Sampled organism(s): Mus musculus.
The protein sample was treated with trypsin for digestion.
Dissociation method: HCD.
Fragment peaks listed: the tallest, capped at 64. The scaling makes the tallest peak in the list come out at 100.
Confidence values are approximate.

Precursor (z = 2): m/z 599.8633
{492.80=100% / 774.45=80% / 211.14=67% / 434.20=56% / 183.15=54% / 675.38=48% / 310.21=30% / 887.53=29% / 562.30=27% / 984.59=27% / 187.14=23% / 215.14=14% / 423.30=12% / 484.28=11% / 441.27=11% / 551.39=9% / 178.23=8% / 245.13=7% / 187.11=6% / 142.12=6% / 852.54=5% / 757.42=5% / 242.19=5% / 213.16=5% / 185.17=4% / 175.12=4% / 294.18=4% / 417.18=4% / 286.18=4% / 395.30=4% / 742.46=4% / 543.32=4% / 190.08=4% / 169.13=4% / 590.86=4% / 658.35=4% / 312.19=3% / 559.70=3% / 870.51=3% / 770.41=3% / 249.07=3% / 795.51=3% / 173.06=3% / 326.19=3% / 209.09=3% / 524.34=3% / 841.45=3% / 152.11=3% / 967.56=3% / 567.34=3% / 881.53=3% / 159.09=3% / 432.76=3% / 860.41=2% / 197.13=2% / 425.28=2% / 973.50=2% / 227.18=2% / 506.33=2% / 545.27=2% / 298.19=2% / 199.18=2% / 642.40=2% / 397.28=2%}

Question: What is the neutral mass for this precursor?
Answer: 1197.712 Da, calculated as (m/z − 1.00728) × 2.

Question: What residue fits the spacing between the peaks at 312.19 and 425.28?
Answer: The gap comes to 113.09. The residue that fits is leucine or isoleucine (L/I), residue mass 113.08.

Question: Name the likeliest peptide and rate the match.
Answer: LTPLVLKPFGN
Match confidence: 0.99

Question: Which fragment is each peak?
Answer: y2-NH3+ = 173.06, PL-CO internal = 183.15, LV-CO internal = 185.17, a2+ = 187.14, y2+ = 190.08, b2-H2O+ = 197.13, PL internal = 211.14, LV internal = 213.16, b2+ = 215.14, LK internal = 242.19, PF internal = 245.13, b3-H2O+ = 294.18, PLV internal = 310.21, b3+ = 312.19, y4-NH3+ = 417.18, PLVL internal = 423.30, b4+ = 425.28, y4+ = 434.20, y9-NH3++ = 484.28, y9++ = 492.80, b5-H2O+ = 506.33, b5+ = 524.34, y10++ = 543.32, y5-NH3+ = 545.27, PLVLK internal = 551.39, y5+ = 562.30, precursor-H2O++ = 590.86, y6-NH3+ = 658.35, y6+ = 675.38, y7-NH3+ = 757.42, y7+ = 774.45, y8-NH3+ = 870.51, y8+ = 887.53, y9-NH3+ = 967.56, y9+ = 984.59

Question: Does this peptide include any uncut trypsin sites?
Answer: There are none.

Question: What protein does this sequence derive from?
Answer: Delta(14)-sterol reductase LBR (Lbr, Q3U9G9), residues 127 to 137.

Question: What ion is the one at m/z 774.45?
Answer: The peak at m/z 774.45 is the ion y7+, which here means the last 7 residues (VLKPFGN), charge 1+.

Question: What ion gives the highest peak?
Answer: That peak, m/z 492.80, is y9++: the last 9 residues (PLVLKPFGN), charge 2+.